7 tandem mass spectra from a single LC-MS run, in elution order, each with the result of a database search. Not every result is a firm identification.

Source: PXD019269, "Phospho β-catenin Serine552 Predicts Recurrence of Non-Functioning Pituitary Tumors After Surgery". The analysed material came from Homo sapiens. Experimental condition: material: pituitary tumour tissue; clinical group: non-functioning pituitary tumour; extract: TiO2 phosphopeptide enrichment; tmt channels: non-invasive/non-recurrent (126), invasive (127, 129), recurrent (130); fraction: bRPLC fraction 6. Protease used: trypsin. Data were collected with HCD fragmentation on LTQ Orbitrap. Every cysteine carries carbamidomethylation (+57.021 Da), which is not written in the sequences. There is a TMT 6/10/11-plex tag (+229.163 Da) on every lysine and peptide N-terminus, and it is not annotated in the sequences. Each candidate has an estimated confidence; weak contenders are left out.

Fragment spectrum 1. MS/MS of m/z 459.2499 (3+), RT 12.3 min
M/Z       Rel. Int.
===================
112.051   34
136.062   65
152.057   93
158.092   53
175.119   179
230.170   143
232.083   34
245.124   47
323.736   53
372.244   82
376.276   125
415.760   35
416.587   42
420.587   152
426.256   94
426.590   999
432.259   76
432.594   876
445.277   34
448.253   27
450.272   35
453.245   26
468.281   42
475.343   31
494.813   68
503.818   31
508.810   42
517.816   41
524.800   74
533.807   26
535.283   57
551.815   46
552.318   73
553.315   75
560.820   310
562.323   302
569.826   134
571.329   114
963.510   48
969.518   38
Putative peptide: SKS(ph)SSVSR
Chance of being right: 0.55
Alternative assignments: S(ph)KSSSVSR 0.35
Peak assignments under the best match: y1 175.119; y4 448.253; y5 535.283; y1-NH3 158.092; y2-NH3 245.124; b3-H3PO4²⁺ 372.244; b4-H3PO4²⁺ 415.760; b6-H3PO4²⁺ 508.810; b7-H3PO4²⁺ 552.318; precursor-H3PO4³⁺ 426.590; precursor-H2O³⁺ 453.245; whole tag 230.170

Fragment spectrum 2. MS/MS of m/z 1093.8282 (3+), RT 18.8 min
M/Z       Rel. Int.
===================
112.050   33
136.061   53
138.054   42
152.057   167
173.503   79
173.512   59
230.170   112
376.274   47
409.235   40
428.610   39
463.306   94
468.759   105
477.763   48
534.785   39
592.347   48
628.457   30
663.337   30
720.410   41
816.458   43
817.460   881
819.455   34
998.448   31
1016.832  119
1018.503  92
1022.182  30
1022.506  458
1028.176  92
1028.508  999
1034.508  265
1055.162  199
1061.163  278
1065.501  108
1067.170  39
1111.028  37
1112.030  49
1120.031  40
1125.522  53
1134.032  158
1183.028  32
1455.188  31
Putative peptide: EKSS(ph)QES(ph)GEETGSQENHPQESK
Chance of being right: 0.10
Alternative assignments: EKSS(ph)QESGEETGS(ph)QENHPQESK 0.10; EKS(ph)SQES(ph)GEETGSQENHPQESK 0.10; EKS(ph)SQESGEETGS(ph)QENHPQESK 0.10
Peak assignments under the best match: y1 376.274; y2 463.306; y3 592.347; y4 720.410; y5 817.460; y5²⁺ 409.235; y6²⁺ 477.763; y7²⁺ 534.785; y9²⁺ 663.337; y6-H2O²⁺ 468.759; b17-H3PO4²⁺ 1183.028; precursor-H3PO4³⁺ 1061.163; whole tag 230.170

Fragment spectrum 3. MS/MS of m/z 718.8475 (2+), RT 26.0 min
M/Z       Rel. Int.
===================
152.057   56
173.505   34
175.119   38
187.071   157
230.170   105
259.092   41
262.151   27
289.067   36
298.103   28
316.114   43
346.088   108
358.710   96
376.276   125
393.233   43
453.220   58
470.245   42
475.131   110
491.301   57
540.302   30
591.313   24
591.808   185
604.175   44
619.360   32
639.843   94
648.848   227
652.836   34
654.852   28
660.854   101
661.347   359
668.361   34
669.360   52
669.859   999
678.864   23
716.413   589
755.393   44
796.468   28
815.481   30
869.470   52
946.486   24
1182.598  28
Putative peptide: YFQSPS(ph)RSR
Chance of being right: 0.90
Alternative assignments: YFQS(ph)PSRSR 0.05; YFQSPSRS(ph)R 0.05
Mods: phosphorylation on S6; Elemental formula: C57[13C]4H95N17[15N]O20P; Residues the ladder does not order: P5-R7
Peak assignments under the best match: y1 175.119; y2 262.151; b1 393.233; b2 540.302; b3 668.361; b4 755.393; y8-H3PO4 946.486; precursor-H3PO4²⁺ 669.859; whole tag 230.170

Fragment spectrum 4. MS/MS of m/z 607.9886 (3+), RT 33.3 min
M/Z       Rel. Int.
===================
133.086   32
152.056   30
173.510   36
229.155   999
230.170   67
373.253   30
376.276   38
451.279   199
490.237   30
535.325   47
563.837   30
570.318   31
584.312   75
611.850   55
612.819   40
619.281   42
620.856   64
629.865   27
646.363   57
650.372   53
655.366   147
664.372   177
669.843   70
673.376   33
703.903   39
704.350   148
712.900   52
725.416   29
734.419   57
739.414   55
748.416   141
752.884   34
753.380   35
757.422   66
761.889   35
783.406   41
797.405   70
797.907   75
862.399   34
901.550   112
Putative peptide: ASKSS(ph)PAGNSPAPL
Chance of being right: 0.80
Alternative assignments: ASKS(ph)SPAGNSPAPL 0.15
Peak assignments under the best match: y2 229.155; b3²⁺ 373.253; b7²⁺ 584.312; b8²⁺ 612.819; b9²⁺ 669.843; b11²⁺ 761.889; b12²⁺ 797.405; b5-H3PO4 901.550; b5-H3PO4²⁺ 451.279; b7-H3PO4²⁺ 535.325; b8-H3PO4²⁺ 563.837; b9-H3PO4²⁺ 620.856; b10-H3PO4²⁺ 664.372; b10-H2O²⁺ 704.350; b11-H3PO4²⁺ 712.900; b11-H2O²⁺ 752.884; b11-NH3²⁺ 753.380; b12-H3PO4²⁺ 748.416; whole tag 230.170; b12²⁺ isotope 797.907

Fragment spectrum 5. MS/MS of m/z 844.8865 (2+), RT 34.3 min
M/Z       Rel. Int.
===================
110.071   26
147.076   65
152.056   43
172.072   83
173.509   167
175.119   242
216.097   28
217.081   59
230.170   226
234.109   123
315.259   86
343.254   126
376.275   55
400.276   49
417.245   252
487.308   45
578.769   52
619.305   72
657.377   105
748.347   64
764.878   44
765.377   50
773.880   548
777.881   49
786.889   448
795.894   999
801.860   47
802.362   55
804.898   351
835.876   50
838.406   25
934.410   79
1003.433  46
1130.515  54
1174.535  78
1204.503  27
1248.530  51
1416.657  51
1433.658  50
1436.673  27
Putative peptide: LGSTS(ph)GEESDLER
Chance of being right: 0.75
Alternative assignments: LGST(ph)SGEESDLER 0.05
Peak assignments under the best match: y1 175.119; y3 417.245; y5 619.305; y6 748.347; y8 934.410; b1 343.254; b2 400.276; b3 487.308; y9-H3PO4 1003.433; y12-H3PO4 1248.530; b5-H3PO4 657.377; b10-H3PO4 1174.535; b12-H3PO4 1416.657; a1 315.259; precursor-H3PO4²⁺ 795.894; precursor-H2O²⁺ 835.876; internal ES 217.081; whole tag 230.170

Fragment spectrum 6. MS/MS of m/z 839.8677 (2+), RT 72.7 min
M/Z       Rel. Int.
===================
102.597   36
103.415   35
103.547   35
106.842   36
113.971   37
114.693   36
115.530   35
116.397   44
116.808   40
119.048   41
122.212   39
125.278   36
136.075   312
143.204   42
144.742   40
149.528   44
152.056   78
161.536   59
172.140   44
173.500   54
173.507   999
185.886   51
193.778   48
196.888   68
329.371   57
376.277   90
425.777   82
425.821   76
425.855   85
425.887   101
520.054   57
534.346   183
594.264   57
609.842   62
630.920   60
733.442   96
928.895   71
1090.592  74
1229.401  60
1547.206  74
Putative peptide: unidentified

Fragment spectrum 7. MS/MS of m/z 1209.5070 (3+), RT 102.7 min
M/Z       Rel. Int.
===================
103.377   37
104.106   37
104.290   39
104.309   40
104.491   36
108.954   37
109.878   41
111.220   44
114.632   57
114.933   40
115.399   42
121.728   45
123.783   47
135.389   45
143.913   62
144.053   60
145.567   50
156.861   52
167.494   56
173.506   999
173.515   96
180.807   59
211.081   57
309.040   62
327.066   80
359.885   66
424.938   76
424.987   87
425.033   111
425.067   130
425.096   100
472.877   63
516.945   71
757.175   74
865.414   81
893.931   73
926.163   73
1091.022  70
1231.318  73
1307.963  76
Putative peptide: no reliable match